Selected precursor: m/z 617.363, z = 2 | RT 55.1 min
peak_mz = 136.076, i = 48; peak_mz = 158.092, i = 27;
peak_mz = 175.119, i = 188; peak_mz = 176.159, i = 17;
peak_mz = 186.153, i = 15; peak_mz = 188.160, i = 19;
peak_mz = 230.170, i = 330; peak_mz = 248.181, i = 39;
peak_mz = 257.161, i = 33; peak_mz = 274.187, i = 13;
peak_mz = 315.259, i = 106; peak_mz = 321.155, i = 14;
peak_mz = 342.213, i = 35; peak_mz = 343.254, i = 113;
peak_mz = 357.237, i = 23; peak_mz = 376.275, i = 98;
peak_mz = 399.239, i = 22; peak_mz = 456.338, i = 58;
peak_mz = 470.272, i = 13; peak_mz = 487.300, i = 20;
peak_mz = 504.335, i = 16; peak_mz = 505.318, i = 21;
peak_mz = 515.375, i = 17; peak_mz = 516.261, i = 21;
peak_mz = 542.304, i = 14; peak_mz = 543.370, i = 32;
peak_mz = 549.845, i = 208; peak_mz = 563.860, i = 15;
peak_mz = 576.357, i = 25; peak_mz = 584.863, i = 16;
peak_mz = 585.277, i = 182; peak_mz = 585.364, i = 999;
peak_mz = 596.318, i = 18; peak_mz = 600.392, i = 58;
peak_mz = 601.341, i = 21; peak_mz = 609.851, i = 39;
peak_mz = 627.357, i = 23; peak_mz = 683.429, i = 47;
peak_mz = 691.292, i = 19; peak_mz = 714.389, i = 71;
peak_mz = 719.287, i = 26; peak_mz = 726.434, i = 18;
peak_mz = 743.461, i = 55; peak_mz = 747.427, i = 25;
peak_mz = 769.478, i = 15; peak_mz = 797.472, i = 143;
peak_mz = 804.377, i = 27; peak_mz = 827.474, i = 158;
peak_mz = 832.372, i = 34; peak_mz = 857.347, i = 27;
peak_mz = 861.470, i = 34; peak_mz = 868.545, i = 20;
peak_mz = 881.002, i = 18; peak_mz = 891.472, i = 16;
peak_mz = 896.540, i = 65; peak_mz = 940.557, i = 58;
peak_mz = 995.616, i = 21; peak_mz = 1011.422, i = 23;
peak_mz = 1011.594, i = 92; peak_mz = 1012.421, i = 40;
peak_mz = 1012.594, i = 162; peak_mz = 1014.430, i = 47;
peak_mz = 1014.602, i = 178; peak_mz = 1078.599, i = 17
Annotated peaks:
175.12	y(1) +R
274.19	y(2) +V
487.30	y(4) +NV
891.47	y(8)
343.25	b(1) +(+229.16)-I
456.34	b(2) +L
543.37	b(3) +S
600.39	b(4) +G
747.43	b(5) +M(+15.99)
861.47	b(6) +N
158.09	y(1)-NH3
257.16	y(2)-NH3
470.27	y(4)-NH3
627.36	y(6)-CH4SO
714.39	y(7)-CH4SO
827.47	y(8)-CH4SO
683.43	b(5)-CH4SO
797.47	b(6)-CH4SO
896.54	b(7)-CH4SO
315.26	a(1)
515.38	a(3)
585.36	precursor-CH4SO++
230.17	intact tag
Suggested sequence: (+229.16)-ILSGM(+15.99)NVVR (very strong)
PTMs: a TMT 6/10/11-plex tag on the N-terminus and oxidation on M5
Calculated mass: 1232.7114 Da
Explained intensity: 59%
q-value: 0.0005
Residues the ladder does not order: none

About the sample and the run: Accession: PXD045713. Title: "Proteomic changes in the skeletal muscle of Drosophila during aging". Source organism: Drosophila melanogaster. Sample conditions: run type: fraction series; strain: w1118; material: thorax (skeletal muscle), male; mixed conditions: age 1 week and 8 weeks; fraction: 13. Proteolysis was carried out with trypsin. Data were collected with HCD fragmentation on Orbitrap Fusion.